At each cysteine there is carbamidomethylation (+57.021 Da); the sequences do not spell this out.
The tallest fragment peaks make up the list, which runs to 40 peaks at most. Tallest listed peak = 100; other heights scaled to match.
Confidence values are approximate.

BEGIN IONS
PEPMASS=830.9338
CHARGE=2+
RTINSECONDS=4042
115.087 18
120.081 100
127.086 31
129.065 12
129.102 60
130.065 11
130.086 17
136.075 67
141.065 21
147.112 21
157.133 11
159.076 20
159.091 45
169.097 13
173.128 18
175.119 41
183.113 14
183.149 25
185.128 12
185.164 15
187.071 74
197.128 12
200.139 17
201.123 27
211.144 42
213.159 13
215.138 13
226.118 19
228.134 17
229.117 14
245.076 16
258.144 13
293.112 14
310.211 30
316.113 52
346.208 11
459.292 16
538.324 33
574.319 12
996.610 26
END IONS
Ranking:
* ADEYWPLVLDIAQK [99%]
Elemental formula: C78H117N17O23 | Theoretical neutral mass: 1659.8508 Da | Explained intensity: 48% | Bonds covered: 7 of 13 | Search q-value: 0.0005
Labelled peaks: [(147.11, "y1"), (346.21, "y3"), (459.29, "y4"), (574.32, "y5"), (996.61, "y9"), (187.07, "b2"), (316.11, "b3"), (129.10, "y1-H2O"), (130.09, "y1-NH3"), (258.14, "y2-NH3"), (159.08, "a2"), (310.21, "int. PLV"), (538.32, "int. PLVLD"), (136.08, "Imm-Y"), (159.09, "Imm-W")]

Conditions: Enzymatic digestion was performed using trypsin. Fragmented using HCD.